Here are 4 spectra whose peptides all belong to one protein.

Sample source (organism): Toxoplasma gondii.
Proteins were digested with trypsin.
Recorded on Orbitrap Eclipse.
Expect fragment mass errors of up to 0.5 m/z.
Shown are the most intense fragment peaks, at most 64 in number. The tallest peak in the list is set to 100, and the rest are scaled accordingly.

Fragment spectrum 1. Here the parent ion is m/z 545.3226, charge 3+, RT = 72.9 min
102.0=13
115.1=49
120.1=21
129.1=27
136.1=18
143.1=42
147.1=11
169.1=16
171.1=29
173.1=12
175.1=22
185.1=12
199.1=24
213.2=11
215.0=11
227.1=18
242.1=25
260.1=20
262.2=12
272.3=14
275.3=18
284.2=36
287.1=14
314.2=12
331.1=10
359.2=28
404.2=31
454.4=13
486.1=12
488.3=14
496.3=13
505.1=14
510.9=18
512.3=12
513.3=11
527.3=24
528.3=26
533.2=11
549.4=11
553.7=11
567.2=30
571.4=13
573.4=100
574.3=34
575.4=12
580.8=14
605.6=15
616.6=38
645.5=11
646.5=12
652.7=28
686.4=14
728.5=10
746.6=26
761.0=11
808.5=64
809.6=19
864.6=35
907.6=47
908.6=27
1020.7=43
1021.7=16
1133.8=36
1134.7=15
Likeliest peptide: AASTAVLLVYEQLKK
Estimated confidence: 99%
What each peak is: 147.1 [y1] | 275.3 [y2] | 645.5 [y5] | 808.5 [y6] | 907.6 [y7] | 454.4 [y7^2+] | 1020.7 [y8] | 510.9 [y8^2+] | 1133.8 [y9] | 616.6 [y10^2+] | 652.7 [y11^2+] | 746.6 [y13^2+] | 143.1 [b2] | 331.1 [b4] | 115.1 [a2] | 136.1 [immonium Y] | 809.6 [y6 iso1] | 908.6 [y7 iso1] | 1021.7 [y8 iso1] | 1134.7 [y9 iso1]

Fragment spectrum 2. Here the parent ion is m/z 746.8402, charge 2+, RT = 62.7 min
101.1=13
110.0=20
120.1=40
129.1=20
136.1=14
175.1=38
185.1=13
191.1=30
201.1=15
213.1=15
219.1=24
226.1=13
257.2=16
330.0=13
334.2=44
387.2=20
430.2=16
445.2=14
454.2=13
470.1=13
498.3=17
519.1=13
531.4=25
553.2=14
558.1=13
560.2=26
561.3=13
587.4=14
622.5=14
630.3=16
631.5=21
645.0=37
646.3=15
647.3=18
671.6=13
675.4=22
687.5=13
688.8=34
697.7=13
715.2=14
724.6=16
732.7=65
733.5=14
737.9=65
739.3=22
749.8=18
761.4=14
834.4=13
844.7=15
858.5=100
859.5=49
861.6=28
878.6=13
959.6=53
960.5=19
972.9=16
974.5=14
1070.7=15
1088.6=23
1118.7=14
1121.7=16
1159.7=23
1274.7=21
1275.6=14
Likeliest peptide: AFDAETPDDAVWR
Estimated confidence: 99%
What each peak is: 175.1 [y1] | 531.4 [y4] | 646.3 [y5] | 761.4 [y6] | 858.5 [y7] | 959.6 [y8] | 1088.6 [y9] | 1159.7 [y10] | 1274.7 [y11] | 219.1 [b2] | 334.2 [b3] | 201.1 [b2-18] | 387.2 [b4-18] | 191.1 [a2] | 737.9 [precursor-18^2+] | 120.1 [immonium F] | 859.5 [y7 iso1] | 960.5 [y8 iso1] | 1275.6 [y11 iso1]

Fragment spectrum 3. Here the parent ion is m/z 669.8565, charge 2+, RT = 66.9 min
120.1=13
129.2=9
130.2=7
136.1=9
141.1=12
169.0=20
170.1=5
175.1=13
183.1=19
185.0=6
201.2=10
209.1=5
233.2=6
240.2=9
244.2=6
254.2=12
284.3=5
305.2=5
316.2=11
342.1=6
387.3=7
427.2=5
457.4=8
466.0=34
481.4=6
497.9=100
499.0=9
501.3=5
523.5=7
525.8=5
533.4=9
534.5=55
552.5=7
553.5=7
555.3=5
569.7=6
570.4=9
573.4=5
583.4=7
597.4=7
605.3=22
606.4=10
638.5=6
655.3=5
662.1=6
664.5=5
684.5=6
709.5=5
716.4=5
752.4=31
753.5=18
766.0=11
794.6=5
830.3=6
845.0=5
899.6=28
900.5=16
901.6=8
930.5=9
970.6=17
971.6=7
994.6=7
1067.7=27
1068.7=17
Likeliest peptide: LSAPAFFSGGVSAK
Estimated confidence: 99%
What each peak is: 305.2 [y3] | 605.3 [y7] | 752.4 [y8] | 899.6 [y9] | 970.6 [y10] | 1067.7 [y11] | 534.5 [y11^2+] | 201.2 [b2] | 129.2 [y1-18] | 387.3 [y4-17] | 501.3 [y6-17] | 183.1 [b2-18] | 254.2 [b3-18] | 716.4 [b7-18] | 244.2 [a3] | 120.1 [immonium F] | 606.4 [y7 iso1] | 753.5 [y8 iso1] | 900.5 [y9 iso1] | 971.6 [y10 iso1] | 1068.7 [y11 iso1]

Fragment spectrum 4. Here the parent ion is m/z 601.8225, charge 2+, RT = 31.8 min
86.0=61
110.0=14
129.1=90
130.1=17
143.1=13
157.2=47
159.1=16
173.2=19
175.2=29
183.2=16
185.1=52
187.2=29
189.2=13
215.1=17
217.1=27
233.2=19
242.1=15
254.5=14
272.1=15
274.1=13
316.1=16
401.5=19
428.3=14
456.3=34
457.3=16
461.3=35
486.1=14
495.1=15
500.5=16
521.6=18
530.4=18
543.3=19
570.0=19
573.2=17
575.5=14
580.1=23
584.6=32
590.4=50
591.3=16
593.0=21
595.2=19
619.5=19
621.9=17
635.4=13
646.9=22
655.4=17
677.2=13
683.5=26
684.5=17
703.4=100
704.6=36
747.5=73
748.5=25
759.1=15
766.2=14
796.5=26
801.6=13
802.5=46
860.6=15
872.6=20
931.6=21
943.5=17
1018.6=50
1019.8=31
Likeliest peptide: LASEVLEQSAR
Estimated confidence: 99%
What each peak is: 175.2 [y1] | 461.3 [y4] | 590.4 [y5] | 703.4 [y6] | 802.5 [y7] | 931.6 [y8] | 1018.6 [y9] | 185.1 [b2] | 272.1 [b3] | 500.5 [b5] | 157.2 [a2 or y1-18] | 593.0 [precursor-18^2+] | 591.3 [y5 iso1] | 704.6 [y6 iso1] | 1019.8 [y9 iso1]

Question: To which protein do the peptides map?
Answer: HEAT repeat-containing protein 1 (TGME49_311030, A0A125YY44).